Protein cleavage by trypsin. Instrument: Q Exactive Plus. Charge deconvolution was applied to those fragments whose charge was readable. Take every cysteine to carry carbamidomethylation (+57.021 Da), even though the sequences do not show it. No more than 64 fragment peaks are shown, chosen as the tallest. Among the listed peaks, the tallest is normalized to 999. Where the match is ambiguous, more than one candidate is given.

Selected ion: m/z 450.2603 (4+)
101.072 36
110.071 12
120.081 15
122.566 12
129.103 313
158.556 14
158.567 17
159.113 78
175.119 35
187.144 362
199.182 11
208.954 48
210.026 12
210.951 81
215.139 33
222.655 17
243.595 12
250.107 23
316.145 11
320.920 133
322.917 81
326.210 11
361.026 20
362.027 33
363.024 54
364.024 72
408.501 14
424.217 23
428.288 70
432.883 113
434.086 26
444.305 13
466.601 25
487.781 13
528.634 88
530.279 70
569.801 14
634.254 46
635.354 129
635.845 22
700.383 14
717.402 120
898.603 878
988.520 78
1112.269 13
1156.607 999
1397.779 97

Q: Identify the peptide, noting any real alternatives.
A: TLSVKIPAGVDTGDRIR [confident]

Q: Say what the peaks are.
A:
m/z 175.12: y1
m/z 187.14: a2
m/z 215.14: b2
m/z 222.66: y3^2+
m/z 428.29: int(LSVK)
m/z 444.31: y3
m/z 466.60: y13^3+
m/z 528.63: y15^3+
m/z 530.28: y10^2+
m/z 569.80: y11-H2O^2+
m/z 635.35: y12^2+
m/z 700.38: y6-NH3
m/z 717.40: y6
m/z 988.52: y9
m/z 1156.61: y11
m/z 1397.78: y13

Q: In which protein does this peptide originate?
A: Chaperone protein DnaJ (dnaJ, Q8XA65), residues 211 to 227.

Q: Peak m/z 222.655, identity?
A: The ion at m/z 222.655 is y3^2+, corresponding to the last 3 residues (RIR), charge 2+.

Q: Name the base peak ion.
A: The peak at m/z 1156.607 is assigned to y11, which represents the last 11 residues (PAGVDTGDRIR), charge 1+.